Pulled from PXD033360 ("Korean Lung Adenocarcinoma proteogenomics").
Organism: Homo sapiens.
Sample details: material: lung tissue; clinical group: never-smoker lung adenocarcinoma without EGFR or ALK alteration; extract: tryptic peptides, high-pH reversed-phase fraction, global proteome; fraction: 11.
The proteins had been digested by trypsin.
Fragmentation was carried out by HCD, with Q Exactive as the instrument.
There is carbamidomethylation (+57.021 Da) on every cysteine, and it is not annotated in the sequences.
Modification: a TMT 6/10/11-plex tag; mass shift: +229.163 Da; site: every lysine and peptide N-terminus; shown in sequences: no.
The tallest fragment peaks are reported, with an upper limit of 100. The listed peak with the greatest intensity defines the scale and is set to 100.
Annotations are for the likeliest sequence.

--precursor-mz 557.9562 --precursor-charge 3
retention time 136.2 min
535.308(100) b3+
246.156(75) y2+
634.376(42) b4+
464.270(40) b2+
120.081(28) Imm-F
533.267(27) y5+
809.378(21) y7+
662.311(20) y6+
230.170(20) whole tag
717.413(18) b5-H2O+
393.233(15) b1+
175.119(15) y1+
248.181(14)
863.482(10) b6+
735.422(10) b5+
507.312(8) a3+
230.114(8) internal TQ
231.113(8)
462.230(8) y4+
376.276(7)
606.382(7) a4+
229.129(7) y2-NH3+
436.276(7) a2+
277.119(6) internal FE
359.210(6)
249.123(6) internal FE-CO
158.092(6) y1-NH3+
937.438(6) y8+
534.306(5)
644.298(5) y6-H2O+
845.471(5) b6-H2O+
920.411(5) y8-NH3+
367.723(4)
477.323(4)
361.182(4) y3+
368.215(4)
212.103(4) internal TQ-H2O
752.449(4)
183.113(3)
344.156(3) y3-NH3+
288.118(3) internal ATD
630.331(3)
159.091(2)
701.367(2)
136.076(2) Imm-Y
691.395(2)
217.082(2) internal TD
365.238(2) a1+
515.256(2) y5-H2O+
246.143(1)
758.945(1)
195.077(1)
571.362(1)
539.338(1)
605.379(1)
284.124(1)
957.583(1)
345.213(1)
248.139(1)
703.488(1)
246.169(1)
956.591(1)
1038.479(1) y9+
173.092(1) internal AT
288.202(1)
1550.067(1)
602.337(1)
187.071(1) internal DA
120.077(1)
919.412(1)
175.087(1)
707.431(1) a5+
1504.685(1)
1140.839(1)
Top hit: YAAVTQFEATDAR
Assignment confidence: 0.99
Precursor mass error: +0.0 ppm
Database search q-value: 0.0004
Precursor neutral mass: 1670.847 Da
Residues whose order the peaks leave open: none